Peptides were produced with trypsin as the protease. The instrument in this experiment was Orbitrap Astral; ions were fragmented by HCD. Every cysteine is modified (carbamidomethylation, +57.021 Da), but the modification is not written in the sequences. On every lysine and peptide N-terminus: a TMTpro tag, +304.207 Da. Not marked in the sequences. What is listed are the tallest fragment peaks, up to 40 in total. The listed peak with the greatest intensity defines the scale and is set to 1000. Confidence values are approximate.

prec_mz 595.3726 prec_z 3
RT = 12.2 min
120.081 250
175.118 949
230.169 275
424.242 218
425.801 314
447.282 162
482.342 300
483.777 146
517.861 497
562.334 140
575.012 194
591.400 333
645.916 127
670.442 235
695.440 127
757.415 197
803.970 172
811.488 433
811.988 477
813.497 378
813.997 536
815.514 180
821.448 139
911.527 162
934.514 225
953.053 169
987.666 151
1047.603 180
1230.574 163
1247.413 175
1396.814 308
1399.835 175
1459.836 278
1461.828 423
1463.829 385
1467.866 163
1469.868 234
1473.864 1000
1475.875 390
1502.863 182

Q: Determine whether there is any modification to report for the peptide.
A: No, there is none to report.

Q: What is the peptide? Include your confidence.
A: KLIAFWLER, confident

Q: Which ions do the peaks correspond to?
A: 175.118 -> y1 +R, 934.514 -> y7, 1047.603 -> y8 +L, 425.801 -> b2(2+) +KL, 482.342 -> b3(2+) +I, 517.861 -> b4(2+) +A, 591.400 -> b5(2+) +F, 120.081 -> imm F

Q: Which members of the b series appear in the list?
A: b2, b3, b4 and b5.

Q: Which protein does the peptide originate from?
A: Motile sperm domain-containing protein 2 (MOSPD2, Q8NHP6), residues 127 to 135.

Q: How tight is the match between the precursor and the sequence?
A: The expected m/z is 595.3741, making the error -2.6 ppm.

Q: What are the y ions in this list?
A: y1, y7 and y8.